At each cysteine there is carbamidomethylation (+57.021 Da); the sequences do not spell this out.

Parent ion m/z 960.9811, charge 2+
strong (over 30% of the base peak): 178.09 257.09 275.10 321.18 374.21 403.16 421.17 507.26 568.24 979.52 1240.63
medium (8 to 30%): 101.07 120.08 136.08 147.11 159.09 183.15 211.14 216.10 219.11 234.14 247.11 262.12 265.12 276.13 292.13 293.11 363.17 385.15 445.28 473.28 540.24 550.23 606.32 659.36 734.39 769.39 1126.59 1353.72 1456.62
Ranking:
1. (+42.01)-YSQFINFPIYVWSSK	fairly confident, 90%
Calculated monoisotopic mass: 1919.9458 Da
Mass error: +1.0 ppm
Matched intensity: 85%
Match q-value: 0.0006
Organism: Homo sapiens
Residues whose order the peaks leave open: Y1-S2, P8-I9
Assignments: 147.11 = y1; 234.14 = y2; 321.18 = y3; 507.26 = y4; 606.32 = y5; 769.39 = y6; 979.52 = y8; 1126.59 = y9; 1240.63 = y10; 1353.72 = y11; 293.11 = b2; 421.17 = b3; 568.24 = b4; 275.10 = b2-18; 403.16 = b3-18; 550.23 = b4-18; 178.09 = a1; 265.12 = a2; 540.24 = a4; 183.15 = internal PI-28; 211.14 = internal PI; 216.10 = internal SQ; 262.12 = internal NF; 276.13 = internal QF; 363.17 = internal SQF; 374.21 = internal PIY; 473.28 = internal PIYV; 659.36 = internal PIYVW; 101.07 = immonium Q; 120.08 = immonium F; 136.08 = immonium Y; 159.09 = immonium W

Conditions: The biological material was derived from Homo sapiens. Experimental condition: run type: fraction series; material: kidney cortex biopsy, pooled; fraction: gel slice 08. Proteins were digested with trypsin. Measured on Q Exactive HF.